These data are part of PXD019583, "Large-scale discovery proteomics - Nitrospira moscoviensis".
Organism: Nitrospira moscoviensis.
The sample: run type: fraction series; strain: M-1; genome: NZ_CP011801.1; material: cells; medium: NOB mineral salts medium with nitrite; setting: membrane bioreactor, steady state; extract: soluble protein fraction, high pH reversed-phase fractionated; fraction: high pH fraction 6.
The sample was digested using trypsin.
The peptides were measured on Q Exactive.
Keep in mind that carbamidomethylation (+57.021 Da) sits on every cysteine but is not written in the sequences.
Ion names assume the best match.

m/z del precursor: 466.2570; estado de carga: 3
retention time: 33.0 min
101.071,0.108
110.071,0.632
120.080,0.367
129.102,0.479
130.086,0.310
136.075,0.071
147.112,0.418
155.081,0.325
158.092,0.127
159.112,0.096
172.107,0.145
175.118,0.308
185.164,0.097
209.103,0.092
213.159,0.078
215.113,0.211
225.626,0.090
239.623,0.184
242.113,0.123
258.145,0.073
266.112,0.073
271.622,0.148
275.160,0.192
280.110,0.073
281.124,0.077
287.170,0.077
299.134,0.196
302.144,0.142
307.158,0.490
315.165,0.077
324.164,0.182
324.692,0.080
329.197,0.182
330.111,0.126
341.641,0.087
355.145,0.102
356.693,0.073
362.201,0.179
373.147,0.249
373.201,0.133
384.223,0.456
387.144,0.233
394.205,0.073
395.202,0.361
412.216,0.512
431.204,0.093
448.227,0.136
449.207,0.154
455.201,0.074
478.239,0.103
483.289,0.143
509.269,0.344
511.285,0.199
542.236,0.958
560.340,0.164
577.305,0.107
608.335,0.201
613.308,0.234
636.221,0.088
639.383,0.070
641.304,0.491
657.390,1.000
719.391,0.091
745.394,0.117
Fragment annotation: {"y7": 657.39, "b5": 542.24, "Imm-H": 110.07, "internal PGSGL": 412.22, "b6": 641.30, "y1-H2O": 129.10, "y1": 147.11, "b4": 395.20, "y1-NH3": 130.09, "a6": 613.31, "internal PGSGLV": 511.29, "internal PGSG": 299.13, "b3": 324.16, "y7 2+": 329.20, "y6": 560.34, "b5 2+": 271.62, "internal PGS": 242.11, "b6-CH4SO": 577.31, "b5-CH4SO": 478.24, "a2": 159.11, "internal GSGL": 315.17, "internal SGL": 258.15, "y7-H2O": 639.38}
Sequence: SVHAM(+15.99)VVPGSGLVK
Probability: 0.99
Precursor mass error: -3.8 ppm
Explained intensity: 52%
Cleavages seen: 7 of 13
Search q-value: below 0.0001
Protein match: 3-isopropylmalate dehydratase large subunit (leuC, A0A0K2GK01)
Location: 371-384
Observed mass: 1395.749 Da